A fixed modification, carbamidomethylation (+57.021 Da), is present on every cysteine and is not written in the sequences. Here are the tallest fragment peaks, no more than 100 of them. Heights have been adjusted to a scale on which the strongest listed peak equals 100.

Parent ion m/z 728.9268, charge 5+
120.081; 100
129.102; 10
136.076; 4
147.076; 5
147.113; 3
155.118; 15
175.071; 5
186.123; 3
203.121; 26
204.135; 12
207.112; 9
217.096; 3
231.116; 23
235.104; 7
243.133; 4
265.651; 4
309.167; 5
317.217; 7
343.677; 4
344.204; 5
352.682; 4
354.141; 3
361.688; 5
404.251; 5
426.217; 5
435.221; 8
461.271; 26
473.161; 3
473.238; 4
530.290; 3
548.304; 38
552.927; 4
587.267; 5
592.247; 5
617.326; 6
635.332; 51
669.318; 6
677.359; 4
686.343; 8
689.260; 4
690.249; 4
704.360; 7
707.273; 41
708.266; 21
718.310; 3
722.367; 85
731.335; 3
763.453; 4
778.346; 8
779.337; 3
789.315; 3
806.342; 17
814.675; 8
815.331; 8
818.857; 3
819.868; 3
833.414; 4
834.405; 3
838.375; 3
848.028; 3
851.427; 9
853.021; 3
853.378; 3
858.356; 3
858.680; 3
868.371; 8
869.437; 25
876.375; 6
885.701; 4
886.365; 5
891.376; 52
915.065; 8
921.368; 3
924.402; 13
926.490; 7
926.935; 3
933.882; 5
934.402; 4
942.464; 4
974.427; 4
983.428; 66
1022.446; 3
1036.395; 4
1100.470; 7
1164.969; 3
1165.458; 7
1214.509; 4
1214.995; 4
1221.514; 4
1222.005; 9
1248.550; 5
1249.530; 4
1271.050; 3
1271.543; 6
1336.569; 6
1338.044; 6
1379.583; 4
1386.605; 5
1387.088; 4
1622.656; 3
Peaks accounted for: y1+ 147.113 | y2+ 204.135 | y3+ 317.217 | y4+ 404.251 | y5+ 461.271 | y6+ 548.304 | y7+ 635.332 | y8+ 722.367 | y8++ 361.688 | y9+ 869.437 | y9++ 435.221 | y17++ 838.375 | b2+ 231.116 | b3+ 344.204 | b4+ 473.238 | b6+ 731.335 | b10+ 1248.550 | b11+ 1379.583 | b13++ 818.857 | b14++ 876.375 | b16++ 983.428 | b18++ 1100.470 | b21++ 1222.005 | b22+++ 853.378 | b24++ 1386.605 | y1-H2O+ 129.102 | y2-H2O+ 186.123 | y6-H2O+ 530.290 | y6-H2O++ 265.651 | y7-H2O+ 617.326 | y7-H2O++ 309.167 | y8-H2O+ 704.360 | y8-H2O++ 352.682 | y9-H2O+ 851.427 | y9-H2O++ 426.217 | b16-H2O++ 974.427 | b22-NH3++ 1271.050 | a2+ 203.121 | int(SS-CO) 147.076 | int(SS) 175.071 | int(IE) 243.133 | imm F 120.081 | b22-NH3++ 13C 1271.543
Match: VMIEEEMKEEMKEDVDPHN(deam)GADDVFSSSGSLGK
Confidence: 0.80
Competing matches: VMIEEEMKEEMKEDVDPHNGADDVFSSSGSLGK via the M+1 peak - 0.15
A deamidated peptide is hard to tell from a heavier isotope of the unmodified one.
Organism: Homo sapiens; Observed mass: 3639.598 Da

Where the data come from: The sample material stems from Homo sapiens. The enzyme used for digestion was trypsin. Ions fragmented via HCD.